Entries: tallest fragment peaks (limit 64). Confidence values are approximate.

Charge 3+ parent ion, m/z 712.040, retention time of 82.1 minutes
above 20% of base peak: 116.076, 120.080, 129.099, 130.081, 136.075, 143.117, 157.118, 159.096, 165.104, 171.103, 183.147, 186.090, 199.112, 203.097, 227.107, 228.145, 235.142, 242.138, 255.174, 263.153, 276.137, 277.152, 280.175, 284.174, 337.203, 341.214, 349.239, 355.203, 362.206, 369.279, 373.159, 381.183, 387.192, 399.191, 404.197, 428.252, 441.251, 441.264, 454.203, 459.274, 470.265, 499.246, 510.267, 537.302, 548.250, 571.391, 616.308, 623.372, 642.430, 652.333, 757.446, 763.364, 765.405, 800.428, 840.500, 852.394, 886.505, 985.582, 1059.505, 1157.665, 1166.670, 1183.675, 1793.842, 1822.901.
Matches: {"FQQVYVGEPTVEDAIGILR": "99%"}
Modifications: none; Monoisotopic mass: 2133.1106 Da; Cleavages seen: 9 of 18; Protein match: Chaperone protein ClpB (clpB, P53532); Location: 335-353; Organism: Corynebacterium glutamicum; Neutral mass: 2133.098 Da; Order taken from the database: F1-Q2, V4-V6, G7-E8, P9-T10, I15-R19
Fragment assignments:
120.08 imm F
136.08 imm Y
276.14 b2
404.20 b3
571.39 y5
642.43 y6
757.45 y7
765.41 b6
886.51 y8
985.58 y9
1166.67 y11-NH3
1183.68 y11

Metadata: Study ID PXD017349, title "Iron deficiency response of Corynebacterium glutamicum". Source species: Corynebacterium glutamicum ATCC 13032. Sample conditions: strain: ATCC 13032; genotype: wild type; material: cells; medium: glucose minimal medium; time: late exponential phase; treatment: regular iron; dose: 36 µM iron. The protein sample was treated with trypsin for digestion. MS/MS acquired on TripleTOF 6600.